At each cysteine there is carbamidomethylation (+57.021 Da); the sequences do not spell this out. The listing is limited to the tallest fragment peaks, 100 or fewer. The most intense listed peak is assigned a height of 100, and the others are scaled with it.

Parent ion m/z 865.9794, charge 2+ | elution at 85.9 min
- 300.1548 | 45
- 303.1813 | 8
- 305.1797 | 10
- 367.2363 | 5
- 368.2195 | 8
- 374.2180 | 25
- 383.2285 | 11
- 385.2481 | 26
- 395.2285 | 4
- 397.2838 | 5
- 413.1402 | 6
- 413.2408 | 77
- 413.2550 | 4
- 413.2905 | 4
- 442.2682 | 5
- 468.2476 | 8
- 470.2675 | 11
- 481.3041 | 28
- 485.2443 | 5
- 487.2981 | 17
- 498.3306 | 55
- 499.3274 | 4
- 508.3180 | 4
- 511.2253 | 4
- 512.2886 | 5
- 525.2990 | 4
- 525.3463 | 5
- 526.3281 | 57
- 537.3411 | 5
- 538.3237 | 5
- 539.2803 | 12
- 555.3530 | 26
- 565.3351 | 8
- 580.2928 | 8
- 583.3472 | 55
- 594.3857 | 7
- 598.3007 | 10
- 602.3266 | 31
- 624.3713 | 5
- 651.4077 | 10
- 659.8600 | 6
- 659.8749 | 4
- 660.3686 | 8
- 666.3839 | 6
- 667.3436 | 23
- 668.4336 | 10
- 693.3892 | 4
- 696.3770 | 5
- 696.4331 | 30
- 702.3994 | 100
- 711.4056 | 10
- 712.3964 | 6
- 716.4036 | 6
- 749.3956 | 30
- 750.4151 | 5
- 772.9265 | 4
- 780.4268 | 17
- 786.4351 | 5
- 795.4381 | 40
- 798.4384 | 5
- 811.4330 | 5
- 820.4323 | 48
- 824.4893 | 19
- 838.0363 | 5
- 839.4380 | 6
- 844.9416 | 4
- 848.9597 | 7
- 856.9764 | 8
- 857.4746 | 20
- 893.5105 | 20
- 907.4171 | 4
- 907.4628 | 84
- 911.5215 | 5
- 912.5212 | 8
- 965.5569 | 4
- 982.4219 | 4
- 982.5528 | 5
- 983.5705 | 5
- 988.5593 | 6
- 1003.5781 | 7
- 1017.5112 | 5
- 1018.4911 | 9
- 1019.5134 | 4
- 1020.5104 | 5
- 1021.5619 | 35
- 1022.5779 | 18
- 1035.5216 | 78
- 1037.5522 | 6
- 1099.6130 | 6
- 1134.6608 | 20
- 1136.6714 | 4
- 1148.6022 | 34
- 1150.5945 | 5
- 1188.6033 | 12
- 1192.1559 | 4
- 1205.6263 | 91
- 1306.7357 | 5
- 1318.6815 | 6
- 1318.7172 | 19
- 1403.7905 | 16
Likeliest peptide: none found
Precursor neutral mass: 1729.944 Da

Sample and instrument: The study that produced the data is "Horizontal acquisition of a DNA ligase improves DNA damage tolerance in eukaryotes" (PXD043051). Taxon: Adineta vaga. Sample details: material: whole animal soluble protein extract. Proteins were cut into peptides with trypsin. The instrument used was timsTOF Pro.